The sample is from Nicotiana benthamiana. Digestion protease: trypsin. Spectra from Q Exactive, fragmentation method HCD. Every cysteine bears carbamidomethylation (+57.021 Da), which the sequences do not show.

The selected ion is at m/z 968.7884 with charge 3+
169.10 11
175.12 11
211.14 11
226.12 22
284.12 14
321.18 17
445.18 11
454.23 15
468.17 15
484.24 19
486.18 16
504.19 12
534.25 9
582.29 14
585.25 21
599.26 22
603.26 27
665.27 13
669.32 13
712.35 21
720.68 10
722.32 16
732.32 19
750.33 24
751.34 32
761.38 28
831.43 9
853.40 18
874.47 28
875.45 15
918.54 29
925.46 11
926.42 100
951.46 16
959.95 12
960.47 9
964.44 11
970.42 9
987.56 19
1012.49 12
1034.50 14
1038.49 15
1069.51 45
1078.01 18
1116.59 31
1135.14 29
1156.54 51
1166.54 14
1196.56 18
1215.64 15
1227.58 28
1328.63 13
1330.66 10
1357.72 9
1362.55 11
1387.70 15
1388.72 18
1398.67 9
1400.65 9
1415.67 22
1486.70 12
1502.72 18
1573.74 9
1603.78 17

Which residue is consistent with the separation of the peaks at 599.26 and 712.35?
The two peaks differ by 113.09; this matches leucine or isoleucine (L/I), residue mass 113.08.

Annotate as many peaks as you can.
321.18 (y3+ +SSK); 484.24 (y4+ +Y); 599.26 (y5+ +D); 712.35 (y6+ +L); 925.46 (y8+ +NV); 1012.49 (y9+ +S); 1069.51 (y10+ +G); 1156.54 (y11+ +S); 1227.58 (y12+ +A); 1328.63 (y13+ +T); 1415.67 (y14+ +S); 1486.70 (y15+ +A); 1573.74 (y16+ +S); 1078.01 (y21++); 504.19 (b5+); 603.26 (b6+ +V); 750.33 (b7+ +F); 960.47 (b9+ +PL); 454.23 (y8-H2O++); 284.12 (b3-H2O+); 486.18 (b5-H2O+); 585.25 (b6-H2O+); 732.32 (b7-H2O+); 582.29 (int. PLDQQ); 669.32 (int. PLDQQS)

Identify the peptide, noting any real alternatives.
ETASDVFPLDQQSASTASGSNVLDYSSK
ID confidence: 99%
Likely interfering peptide: VAYTDGDVEIINLTEER [z=2] - 175.12 (y1+); 534.25 (y4+); 761.38 (y6+); 874.47 (y7+); 1116.59 (y9+); 1387.70 (y12+); 1603.78 (y14+)